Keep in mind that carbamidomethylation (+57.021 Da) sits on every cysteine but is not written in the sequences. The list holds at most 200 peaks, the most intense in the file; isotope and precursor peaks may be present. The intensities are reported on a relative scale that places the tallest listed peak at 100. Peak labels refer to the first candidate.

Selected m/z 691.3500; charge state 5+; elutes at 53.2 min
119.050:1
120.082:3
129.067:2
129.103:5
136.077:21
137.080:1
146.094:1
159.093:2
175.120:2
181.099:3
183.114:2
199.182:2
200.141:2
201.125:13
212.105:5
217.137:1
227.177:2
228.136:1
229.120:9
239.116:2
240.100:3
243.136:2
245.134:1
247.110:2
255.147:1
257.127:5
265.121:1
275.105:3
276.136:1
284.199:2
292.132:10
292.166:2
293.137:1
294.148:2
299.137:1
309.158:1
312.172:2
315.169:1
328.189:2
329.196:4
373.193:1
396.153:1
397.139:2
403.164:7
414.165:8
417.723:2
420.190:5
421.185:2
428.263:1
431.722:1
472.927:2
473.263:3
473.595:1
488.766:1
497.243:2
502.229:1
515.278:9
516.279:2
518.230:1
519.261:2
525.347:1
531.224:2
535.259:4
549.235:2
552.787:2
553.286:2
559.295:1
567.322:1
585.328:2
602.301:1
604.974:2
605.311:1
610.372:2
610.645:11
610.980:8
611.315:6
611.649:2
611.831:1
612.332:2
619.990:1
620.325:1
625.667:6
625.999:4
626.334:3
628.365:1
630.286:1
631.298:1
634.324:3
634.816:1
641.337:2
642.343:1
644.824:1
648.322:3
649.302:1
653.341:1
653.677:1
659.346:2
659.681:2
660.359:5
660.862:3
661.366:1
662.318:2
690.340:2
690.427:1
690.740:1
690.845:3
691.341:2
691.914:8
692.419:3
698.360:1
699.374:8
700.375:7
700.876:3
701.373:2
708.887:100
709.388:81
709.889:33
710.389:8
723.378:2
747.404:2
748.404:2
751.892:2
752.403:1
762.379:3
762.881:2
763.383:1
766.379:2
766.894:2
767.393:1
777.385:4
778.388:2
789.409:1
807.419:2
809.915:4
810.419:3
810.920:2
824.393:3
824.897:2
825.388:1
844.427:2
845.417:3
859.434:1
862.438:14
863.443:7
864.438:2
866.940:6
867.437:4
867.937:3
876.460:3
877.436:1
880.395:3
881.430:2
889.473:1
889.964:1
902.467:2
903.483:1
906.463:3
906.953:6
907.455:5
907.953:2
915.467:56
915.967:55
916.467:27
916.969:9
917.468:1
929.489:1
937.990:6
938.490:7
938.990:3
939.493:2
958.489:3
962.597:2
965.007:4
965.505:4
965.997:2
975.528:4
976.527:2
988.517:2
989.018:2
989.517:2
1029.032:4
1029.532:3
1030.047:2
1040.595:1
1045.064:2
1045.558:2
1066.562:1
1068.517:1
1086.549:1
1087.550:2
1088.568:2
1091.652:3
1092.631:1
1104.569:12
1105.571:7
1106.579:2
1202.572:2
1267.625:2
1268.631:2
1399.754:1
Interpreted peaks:
175.120  y1
329.196  y3
515.278  y4
628.365  y5
903.483  y7
1066.562  y8
611.831  y9 2+
660.359  y10 2+
708.887  y11 2+
472.927  y11 3+
809.915  y13 2+
866.940  y14 2+
915.467  y15 2+
610.645  y15 3+
965.007  y16 2+
1029.032  y17 2+
229.120  b2
328.189  b3
585.328  b5
699.374  b6
862.438  b7
431.722  b7 2+
975.528  b8
1104.569  b9
552.787  b9 2+
1267.625  b10
634.324  b10 2+
762.379  b12 2+
255.147  y2-NH3
312.172  y3-NH3
1399.754  y11-NH3
906.463  y15-H2O 2+
906.953  y15-NH3 2+
567.322  b5-H2O
844.427  b7-H2O
845.417  b7-NH3
958.489  b8-NH3
1086.549  b9-H2O
1087.550  b9-NH3
201.125  a2
200.141  internal QV-CO
212.105  internal PN
228.136  internal QV
243.136  internal LE
257.127  internal QQ
276.136  internal QF
292.132  internal YQ
299.137  internal PNS
414.165  internal PNSD
420.190  internal YQQ
519.261  internal YQQV
535.259  internal KENY
549.235  internal EYQQ
642.343  internal PPRYQ
789.409  internal PPRYQF
120.082  immonium F
136.077  immonium Y
159.093  immonium W
137.080  immonium Y isotope
293.137  internal YQ isotope
473.263  y11 3+ isotope
473.595  y11 3+ 2nd isotope
516.279  y4 isotope
553.286  b9 2+ isotope
610.980  y15 3+ isotope
611.315  y15 3+ 2nd isotope
611.649  y15 3+ 3rd isotope
612.332  y9 2+ isotope
660.862  y10 2+ isotope
661.366  y10 2+ 2nd isotope
700.375  b6 isotope
701.373  b6 2nd isotope
709.388  y11 2+ isotope
709.889  y11 2+ 2nd isotope
710.389  y11 2+ 3rd isotope
762.881  b12 2+ isotope
763.383  b12 2+ 2nd isotope
810.419  y13 2+ isotope
810.920  y13 2+ 2nd isotope
863.443  b7 isotope
867.437  y14 2+ isotope
867.937  y14 2+ 2nd isotope
907.455  y15-NH3 2+ isotope
907.953  y15-NH3 2+ 2nd isotope
915.967  y15 2+ isotope
916.467  y15 2+ 2nd isotope
916.969  y15 2+ 3rd isotope
965.505  y16 2+ isotope
976.527  b8 isotope
1029.532  y17 2+ isotope
1105.571  b9 isotope
1106.579  b9 2nd isotope
1268.631  b10 isotope
Top hit: DLVKENYLEYQQVPNSDPPRYQFLWGPR at M+1
Match confidence: low, 50%
Lower-ranked matches: DLVKENYLEYQ(+0.98)QVPNSDPPRYQFLWGPR - very low, 35%
Either deamidation, or the instrument picked a heavier isotope.
Source protein: Melanoma-associated antigen B10 (MAGEB10, Q96LZ2)
Species: Homo sapiens

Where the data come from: Sampled organism(s): Homo sapiens. The digesting enzyme was trypsin. Tandem mass spectra were obtained by HCD.